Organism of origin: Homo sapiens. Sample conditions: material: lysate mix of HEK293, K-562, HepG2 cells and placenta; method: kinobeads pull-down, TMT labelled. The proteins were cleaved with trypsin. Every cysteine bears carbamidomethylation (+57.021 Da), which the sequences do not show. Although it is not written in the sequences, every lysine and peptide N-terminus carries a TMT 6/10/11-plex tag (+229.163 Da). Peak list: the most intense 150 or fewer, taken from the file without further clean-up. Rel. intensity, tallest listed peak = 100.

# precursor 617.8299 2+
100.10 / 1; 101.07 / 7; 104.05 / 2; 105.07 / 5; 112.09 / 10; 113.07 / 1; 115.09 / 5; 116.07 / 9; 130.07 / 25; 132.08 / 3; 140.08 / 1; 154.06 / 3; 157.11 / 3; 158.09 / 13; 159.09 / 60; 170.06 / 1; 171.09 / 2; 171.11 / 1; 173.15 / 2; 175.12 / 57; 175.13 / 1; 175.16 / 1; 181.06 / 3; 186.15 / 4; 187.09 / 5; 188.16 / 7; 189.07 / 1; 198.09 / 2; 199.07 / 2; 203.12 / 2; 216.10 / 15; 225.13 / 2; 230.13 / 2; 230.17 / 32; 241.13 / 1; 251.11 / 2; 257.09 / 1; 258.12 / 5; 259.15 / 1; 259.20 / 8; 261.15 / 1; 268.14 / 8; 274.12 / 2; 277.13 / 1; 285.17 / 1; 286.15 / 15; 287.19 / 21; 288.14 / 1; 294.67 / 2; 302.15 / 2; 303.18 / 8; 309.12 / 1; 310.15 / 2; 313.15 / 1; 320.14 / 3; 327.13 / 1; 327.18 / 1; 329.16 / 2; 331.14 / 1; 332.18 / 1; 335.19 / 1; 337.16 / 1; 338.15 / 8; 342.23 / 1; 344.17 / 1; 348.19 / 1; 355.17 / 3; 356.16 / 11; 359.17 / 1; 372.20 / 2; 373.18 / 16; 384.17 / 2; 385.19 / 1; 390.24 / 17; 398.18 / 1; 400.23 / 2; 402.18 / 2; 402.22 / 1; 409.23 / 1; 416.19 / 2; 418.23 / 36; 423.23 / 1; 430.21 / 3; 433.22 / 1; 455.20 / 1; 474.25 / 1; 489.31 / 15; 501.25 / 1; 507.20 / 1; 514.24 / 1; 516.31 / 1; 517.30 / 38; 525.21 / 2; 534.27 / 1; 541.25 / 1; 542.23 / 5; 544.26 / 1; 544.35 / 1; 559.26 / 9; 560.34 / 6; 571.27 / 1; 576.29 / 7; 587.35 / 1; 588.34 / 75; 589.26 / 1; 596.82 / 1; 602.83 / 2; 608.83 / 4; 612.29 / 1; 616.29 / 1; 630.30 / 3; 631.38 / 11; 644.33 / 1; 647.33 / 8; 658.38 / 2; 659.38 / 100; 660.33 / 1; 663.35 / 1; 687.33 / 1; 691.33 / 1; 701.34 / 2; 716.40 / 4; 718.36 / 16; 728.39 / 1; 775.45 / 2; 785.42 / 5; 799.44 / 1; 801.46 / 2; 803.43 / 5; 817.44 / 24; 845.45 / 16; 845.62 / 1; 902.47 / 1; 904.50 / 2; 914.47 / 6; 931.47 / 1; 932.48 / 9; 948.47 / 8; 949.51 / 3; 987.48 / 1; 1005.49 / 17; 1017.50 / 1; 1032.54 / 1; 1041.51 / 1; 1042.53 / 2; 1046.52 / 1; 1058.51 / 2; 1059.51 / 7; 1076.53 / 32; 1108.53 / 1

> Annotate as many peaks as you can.
175.12 y1; 303.18 y2; 576.29 y4; 647.33 y5; 718.36 y6; 948.47 y8; 287.19 b1; 418.23 b2; 517.30 b3; 588.34 b4; 659.38 b5; 845.45 b6; 932.48 b7; 157.11 y1-H2O; 158.09 y1-NH3; 285.17 y2-H2O; 286.15 y2-NH3; 372.20 y3-H2O; 373.18 y3-NH3; 559.26 y4-NH3; 630.30 y5-NH3; 701.34 y6-NH3; 914.47 b7-H2O; 1042.53 b8-H2O; 259.20 a1; 489.31 a3; 560.34 a4; 631.38 a5; 904.50 a7; 608.83 prec-H2O^2; 171.11 VA internal; 198.09 SQ-H2O internal; 216.10 SQ internal; 230.13 AW-CO internal; 258.12 AW internal; 274.12 WS internal; 302.15 MVA internal; 329.16 AAW internal; 384.17 WSQ-H2O internal; 402.18 WSQ internal; 416.19 AAWS internal; 101.07 Q immonium; 104.05 M immonium; 112.09 R-NH3 immonium; 159.09 W immonium; 230.17 cleaved tag

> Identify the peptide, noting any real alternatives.
GMVAAWSQR - 0.99

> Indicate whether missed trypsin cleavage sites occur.
Zero missed sites.

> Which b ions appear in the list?
b1, b2, b3, b4, b5, b6 and b7.

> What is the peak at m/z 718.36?
m/z 718.36 is identified as y6, representing the last 6 residues (AAWSQR), charge 1+.